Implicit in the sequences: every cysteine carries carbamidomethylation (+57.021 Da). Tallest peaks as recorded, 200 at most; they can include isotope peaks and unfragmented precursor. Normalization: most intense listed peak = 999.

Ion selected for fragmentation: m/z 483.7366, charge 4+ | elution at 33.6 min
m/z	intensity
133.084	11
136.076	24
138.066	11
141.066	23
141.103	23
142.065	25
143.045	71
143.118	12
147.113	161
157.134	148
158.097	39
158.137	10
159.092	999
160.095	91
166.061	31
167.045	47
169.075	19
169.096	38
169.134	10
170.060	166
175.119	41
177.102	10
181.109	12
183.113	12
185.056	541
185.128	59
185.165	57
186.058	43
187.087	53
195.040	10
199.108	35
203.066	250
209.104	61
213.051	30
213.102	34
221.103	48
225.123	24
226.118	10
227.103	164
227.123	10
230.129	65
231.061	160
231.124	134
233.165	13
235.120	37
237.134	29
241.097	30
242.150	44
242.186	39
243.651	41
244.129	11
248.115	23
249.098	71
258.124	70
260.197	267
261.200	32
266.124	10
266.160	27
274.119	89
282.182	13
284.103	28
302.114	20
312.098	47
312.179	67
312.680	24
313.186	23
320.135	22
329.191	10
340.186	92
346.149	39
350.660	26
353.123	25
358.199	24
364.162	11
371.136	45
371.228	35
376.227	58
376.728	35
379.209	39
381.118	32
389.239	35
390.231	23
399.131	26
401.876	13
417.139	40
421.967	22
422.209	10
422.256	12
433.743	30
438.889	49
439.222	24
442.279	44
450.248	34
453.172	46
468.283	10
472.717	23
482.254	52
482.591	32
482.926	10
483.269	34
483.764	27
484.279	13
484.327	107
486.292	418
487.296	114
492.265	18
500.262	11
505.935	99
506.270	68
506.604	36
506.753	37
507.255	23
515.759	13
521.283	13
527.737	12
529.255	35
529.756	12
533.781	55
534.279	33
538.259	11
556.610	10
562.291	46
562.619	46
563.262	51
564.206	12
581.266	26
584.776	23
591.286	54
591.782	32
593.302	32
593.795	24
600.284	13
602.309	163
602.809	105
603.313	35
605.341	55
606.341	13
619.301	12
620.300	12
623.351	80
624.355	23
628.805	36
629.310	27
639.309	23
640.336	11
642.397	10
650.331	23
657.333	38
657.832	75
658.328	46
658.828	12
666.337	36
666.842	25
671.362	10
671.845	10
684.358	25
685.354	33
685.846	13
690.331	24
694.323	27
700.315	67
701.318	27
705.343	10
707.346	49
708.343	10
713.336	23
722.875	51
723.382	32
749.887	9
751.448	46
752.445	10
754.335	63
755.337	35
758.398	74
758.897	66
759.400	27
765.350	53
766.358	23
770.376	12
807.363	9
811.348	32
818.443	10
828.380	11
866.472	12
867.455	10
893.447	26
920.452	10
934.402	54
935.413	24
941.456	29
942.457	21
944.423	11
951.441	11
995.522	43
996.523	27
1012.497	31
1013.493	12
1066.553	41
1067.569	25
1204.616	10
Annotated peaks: 147.113 = y1, 157.134 = int. AL-CO, 158.137 = int. AL-CO isotope, 159.092 = immonium W, 160.095 = immonium W isotope, 181.109 = int. HA-CO, 185.128 = int. AL, 199.108 = int. PE-CO, 203.066 = a2, 209.104 = int. HA, 213.051 = b2-H2O, 227.103 = int. PE, 230.129 = int. WA-CO, 231.061 = b2, 235.120 = int. HP, 242.150 = int. LQ, 242.186 = y2-H2O, 243.651 = y4²⁺, 244.129 = int. DK, 258.124 = int. WA, 260.197 = y2, 261.200 = y2 isotope, 266.124 = int. QH, 266.160 = int. KH, 274.119 = int. DW-CO, 302.114 = int. DW, 312.179 = y5²⁺, 312.680 = y5²⁺ isotope, 313.186 = int. ALQ, 340.186 = int. PEL, 346.149 = int. HPE-H2O, 364.162 = int. HPE, 371.228 = y3-H2O, 376.227 = y6²⁺, 376.728 = y6²⁺ isotope, 379.209 = int. LQH, 389.239 = y3, 399.131 = b3-H2O, 401.876 = y10³⁺, 417.139 = b3, 433.743 = y7²⁺, 450.248 = int. ALQH, 453.172 = int. HAED, 468.283 = y4-H2O, 486.292 = y4, 487.296 = y4 isotope, 505.935 = y13³⁺, 506.270 = y13³⁺ isotope, 506.604 = y13³⁺ 2nd isotope, 533.781 = y9²⁺, 534.279 = y9²⁺ isotope, 593.302 = y10-H2O²⁺, 593.795 = y10-NH3²⁺, 602.309 = y10²⁺, 602.809 = y10²⁺ isotope, 603.313 = y10²⁺ 2nd isotope, 605.341 = y5-H2O, 606.341 = y5-H2O isotope, 623.351 = y5, 624.355 = y5 isotope, 657.333 = y11-H2O²⁺, 657.832 = y11-NH3²⁺, 658.328 = y11-NH3²⁺ isotope, 658.828 = y11-NH3²⁺ 2nd isotope, 666.337 = y11²⁺, 666.842 = y11²⁺ isotope, 722.875 = y12²⁺, 723.382 = y12²⁺ isotope, 749.887 = y13-NH3²⁺, 751.448 = y6, 752.445 = y6 isotope, 758.398 = y13²⁺, 758.897 = y13²⁺ isotope, 759.400 = y13²⁺ 2nd isotope, 866.472 = y7, 995.522 = y8, 996.523 = y8 isotope, 1066.553 = y9
Call: DDWALQHAEDKHPELK
Reliability: near certain, 99%
Modifications: none
Elemental formula: C85H126N24O28
Precursor error: -0.0 ppm
Matched intensity: 58%
Source protein: Peptide chain release factor 3 (prfC, Q1CZP6)
Position in protein: 508-523
Organism: Myxococcus xanthus
Stretches of unproven order: none

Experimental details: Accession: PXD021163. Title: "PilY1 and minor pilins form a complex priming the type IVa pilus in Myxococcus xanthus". The biological material was derived from Myxococcus xanthus DK 1622. The sample: strain: DK1622 derivative. Proteins were proteolysed with trypsin. What were the spectra measured on? Q Exactive.